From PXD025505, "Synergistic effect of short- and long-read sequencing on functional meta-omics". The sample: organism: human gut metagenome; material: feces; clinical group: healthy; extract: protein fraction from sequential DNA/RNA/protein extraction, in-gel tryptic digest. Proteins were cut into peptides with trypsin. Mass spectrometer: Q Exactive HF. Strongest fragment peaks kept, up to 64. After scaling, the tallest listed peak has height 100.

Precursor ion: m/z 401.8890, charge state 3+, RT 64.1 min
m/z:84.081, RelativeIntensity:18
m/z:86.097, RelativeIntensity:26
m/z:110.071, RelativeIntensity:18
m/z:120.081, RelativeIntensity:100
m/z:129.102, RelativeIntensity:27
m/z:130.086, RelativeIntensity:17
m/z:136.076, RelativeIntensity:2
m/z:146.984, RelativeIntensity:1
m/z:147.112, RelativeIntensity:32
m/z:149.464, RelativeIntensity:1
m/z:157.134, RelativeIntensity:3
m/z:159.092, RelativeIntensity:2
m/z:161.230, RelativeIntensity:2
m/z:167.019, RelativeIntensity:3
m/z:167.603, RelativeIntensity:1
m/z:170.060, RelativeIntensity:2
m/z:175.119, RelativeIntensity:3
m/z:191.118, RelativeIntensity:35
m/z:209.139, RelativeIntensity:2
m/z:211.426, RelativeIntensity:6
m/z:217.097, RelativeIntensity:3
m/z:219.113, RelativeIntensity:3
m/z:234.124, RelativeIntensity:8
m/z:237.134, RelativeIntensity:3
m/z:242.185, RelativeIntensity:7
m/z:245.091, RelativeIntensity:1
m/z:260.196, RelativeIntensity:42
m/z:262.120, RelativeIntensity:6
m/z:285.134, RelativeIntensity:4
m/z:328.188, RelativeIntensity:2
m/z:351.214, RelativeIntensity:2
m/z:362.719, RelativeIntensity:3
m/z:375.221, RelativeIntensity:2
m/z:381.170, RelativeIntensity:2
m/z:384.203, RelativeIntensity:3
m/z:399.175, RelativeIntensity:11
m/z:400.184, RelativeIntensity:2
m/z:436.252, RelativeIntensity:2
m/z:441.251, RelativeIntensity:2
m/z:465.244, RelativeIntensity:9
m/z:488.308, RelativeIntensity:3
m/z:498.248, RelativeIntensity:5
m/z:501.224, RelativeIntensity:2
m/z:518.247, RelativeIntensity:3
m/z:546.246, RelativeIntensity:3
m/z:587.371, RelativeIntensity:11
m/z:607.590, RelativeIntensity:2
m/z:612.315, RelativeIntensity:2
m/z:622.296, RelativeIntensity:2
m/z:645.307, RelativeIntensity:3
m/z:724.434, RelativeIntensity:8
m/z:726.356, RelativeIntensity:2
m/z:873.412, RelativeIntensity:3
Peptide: AFNFHVIDLK
Certainty: 0.99
Mods: none; Cleavages seen: 8 of 9; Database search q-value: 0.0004; Precursor neutral mass: 1202.645 Da
Peak assignments:
m/z:84.081, RelativeIntensity:18, annotation:immonium K-NH3
m/z:86.097, RelativeIntensity:26, annotation:immonium L/I
m/z:110.071, RelativeIntensity:18, annotation:immonium H
m/z:120.081, RelativeIntensity:100, annotation:immonium F
m/z:129.102, RelativeIntensity:27, annotation:y1-H2O
m/z:130.086, RelativeIntensity:17, annotation:y1-NH3
m/z:136.076, RelativeIntensity:2, annotation:?
m/z:146.984, RelativeIntensity:1, annotation:?
m/z:147.112, RelativeIntensity:32, annotation:y1
m/z:149.464, RelativeIntensity:1, annotation:?
m/z:157.134, RelativeIntensity:3, annotation:?
m/z:159.092, RelativeIntensity:2, annotation:?
m/z:161.230, RelativeIntensity:2, annotation:?
m/z:167.019, RelativeIntensity:3, annotation:?
m/z:167.603, RelativeIntensity:1, annotation:?
m/z:170.060, RelativeIntensity:2, annotation:?
m/z:175.119, RelativeIntensity:3, annotation:?
m/z:191.118, RelativeIntensity:35, annotation:a2
m/z:209.139, RelativeIntensity:2, annotation:internal HV-CO
m/z:211.426, RelativeIntensity:6, annotation:?
m/z:217.097, RelativeIntensity:3, annotation:?
m/z:219.113, RelativeIntensity:3, annotation:b2
m/z:234.124, RelativeIntensity:8, annotation:internal FN-CO
m/z:237.134, RelativeIntensity:3, annotation:internal HV
m/z:242.185, RelativeIntensity:7, annotation:y2-H2O
m/z:245.091, RelativeIntensity:1, annotation:?
m/z:260.196, RelativeIntensity:42, annotation:y2
m/z:262.120, RelativeIntensity:6, annotation:internal FN
m/z:285.134, RelativeIntensity:4, annotation:internal FH
m/z:328.188, RelativeIntensity:2, annotation:internal VID
m/z:351.214, RelativeIntensity:2, annotation:?
m/z:362.719, RelativeIntensity:3, annotation:y6 2+
m/z:375.221, RelativeIntensity:2, annotation:y3
m/z:381.170, RelativeIntensity:2, annotation:?
m/z:384.203, RelativeIntensity:3, annotation:internal FHV
m/z:399.175, RelativeIntensity:11, annotation:internal NFH
m/z:400.184, RelativeIntensity:2, annotation:?
m/z:436.252, RelativeIntensity:2, annotation:y7 2+
m/z:441.251, RelativeIntensity:2, annotation:?
m/z:465.244, RelativeIntensity:9, annotation:internal HVID
m/z:488.308, RelativeIntensity:3, annotation:y4
m/z:498.248, RelativeIntensity:5, annotation:internal NFHV
m/z:501.224, RelativeIntensity:2, annotation:?
m/z:518.247, RelativeIntensity:3, annotation:?
m/z:546.246, RelativeIntensity:3, annotation:internal FNFH
m/z:587.371, RelativeIntensity:11, annotation:y5
m/z:607.590, RelativeIntensity:2, annotation:?
m/z:612.315, RelativeIntensity:2, annotation:?
m/z:622.296, RelativeIntensity:2, annotation:?
m/z:645.307, RelativeIntensity:3, annotation:?
m/z:724.434, RelativeIntensity:8, annotation:y6
m/z:726.356, RelativeIntensity:2, annotation:?
m/z:873.412, RelativeIntensity:3, annotation:?